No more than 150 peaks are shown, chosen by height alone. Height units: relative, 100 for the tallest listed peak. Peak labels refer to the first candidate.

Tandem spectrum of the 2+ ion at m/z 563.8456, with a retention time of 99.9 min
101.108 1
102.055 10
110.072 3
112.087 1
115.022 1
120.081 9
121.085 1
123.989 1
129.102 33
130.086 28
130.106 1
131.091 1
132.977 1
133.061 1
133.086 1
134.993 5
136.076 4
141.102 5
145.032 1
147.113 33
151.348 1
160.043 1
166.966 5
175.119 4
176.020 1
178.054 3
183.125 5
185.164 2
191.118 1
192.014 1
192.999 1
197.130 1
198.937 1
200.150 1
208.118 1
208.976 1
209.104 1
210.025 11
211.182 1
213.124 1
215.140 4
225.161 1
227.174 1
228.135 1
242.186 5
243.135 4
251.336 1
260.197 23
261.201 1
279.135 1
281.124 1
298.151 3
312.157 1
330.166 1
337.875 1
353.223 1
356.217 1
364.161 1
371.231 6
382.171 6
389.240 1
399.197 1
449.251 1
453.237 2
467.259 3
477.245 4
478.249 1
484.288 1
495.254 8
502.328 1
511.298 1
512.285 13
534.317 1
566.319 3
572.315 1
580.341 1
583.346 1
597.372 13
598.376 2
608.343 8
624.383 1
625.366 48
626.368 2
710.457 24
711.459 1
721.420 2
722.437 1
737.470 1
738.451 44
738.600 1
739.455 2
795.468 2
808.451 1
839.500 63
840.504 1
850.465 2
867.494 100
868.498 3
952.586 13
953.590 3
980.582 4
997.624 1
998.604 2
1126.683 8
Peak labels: 867.494 (b7); 839.500 (a7); 625.366 (b5); 738.451 (b6); 147.113 (y1); 129.102 (y1-H2O); 130.086 (y1-NH3); 710.457 (a6); 260.197 (y2); 512.285 (b4); 597.372 (a5); 952.586 (a8); 102.055 (E immonium); 608.343 (b5-NH3); 495.254 (b4-NH3); 1126.683 (precursor); 371.231 (y3-H2O); 382.171 (b3-NH3); 242.186 (y2-H2O); 183.125 (b1); 215.140 (int. TL); 243.135 (int. LE); 980.582 (b8); 298.151 (b2); 953.590 (a8 isotope); 868.498 (b7 isotope); 598.376 (a5 isotope); 626.368 (b5 isotope); 721.420 (b6-NH3); 739.455 (b6 isotope); 850.465 (b7-NH3); 399.197 (b3); 484.288 (a4); 840.504 (a7 isotope); 197.130 (int. TL-H2O); 502.328 (y4); 312.157 (int. DTL-H2O); 131.091 (y1-NH3 isotope); 356.217 (int. LLE); 330.166 (int. DTL); 389.240 (y3); 711.459 (a6 isotope); 227.174 (int. LL); 101.108 (K immonium); 281.124 (b2-NH3); 112.087 (R-NH3 immonium); 261.201 (y2 isotope); 130.106 (y1-H2O isotope)
Interpretation: (+26.02)-RDTLLLELK (prob. 0.85)
Modified residues: an acetaldehyde adduct on the N-terminus | Calculated monoisotopic mass: 1125.6758 Da | Error: +0.8 ppm | Intensity explained: 84% | Bond coverage: 8 of 8 | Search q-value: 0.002 | Observed mass: 1125.677 Da

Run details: Peptides were generated by digestion with trypsin. What were the spectra measured on? Q Exactive HF.